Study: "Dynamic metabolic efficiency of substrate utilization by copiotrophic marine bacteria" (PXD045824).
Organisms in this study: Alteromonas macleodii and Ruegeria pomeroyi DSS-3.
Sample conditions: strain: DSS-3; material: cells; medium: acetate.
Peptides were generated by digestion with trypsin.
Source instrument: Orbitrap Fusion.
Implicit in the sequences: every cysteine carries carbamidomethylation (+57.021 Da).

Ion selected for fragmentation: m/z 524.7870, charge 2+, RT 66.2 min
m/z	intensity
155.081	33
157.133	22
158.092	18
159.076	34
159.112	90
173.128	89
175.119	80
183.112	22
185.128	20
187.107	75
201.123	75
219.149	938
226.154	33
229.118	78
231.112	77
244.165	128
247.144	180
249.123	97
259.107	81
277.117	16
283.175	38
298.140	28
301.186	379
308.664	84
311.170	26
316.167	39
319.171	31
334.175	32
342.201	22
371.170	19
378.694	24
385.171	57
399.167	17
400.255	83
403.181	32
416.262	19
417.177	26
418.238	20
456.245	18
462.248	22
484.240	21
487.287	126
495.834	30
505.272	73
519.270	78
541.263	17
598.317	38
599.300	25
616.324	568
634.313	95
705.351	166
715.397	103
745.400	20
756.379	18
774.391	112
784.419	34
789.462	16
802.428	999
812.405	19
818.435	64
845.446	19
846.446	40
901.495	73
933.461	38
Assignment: FVSVESVGPK, probability 0.99
Chemical formula: C48H77N11O15
Error: -0.6 ppm
Cleavages seen: 8 of 9
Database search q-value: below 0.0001
Protein match: Protein-export membrane protein SecF (secF, Q5LR12)
Location: 129-138
Stretches of unproven order: P9-K10
Peak identities: 155.081: internal-GP | 159.112: internal-VS-CO | 187.107: internal-VS | 201.123: internal-VE-CO | 219.149: a2 | 226.154: y2-H2O | 229.118: internal-VE | 244.165: y2 | 247.144: b2 | 283.175: y3-H2O | 301.186: y3 | 308.664: y6 2+ | 316.167: b3-H2O | 334.175: b3 | 400.255: y4 | 403.181: internal-SVES | 487.287: y5 | 598.317: y6-H2O | 599.300: y6-NH3 | 616.324: y6 | 715.397: y7 | 784.419: y8-H2O | 802.428: y8 | 901.495: y9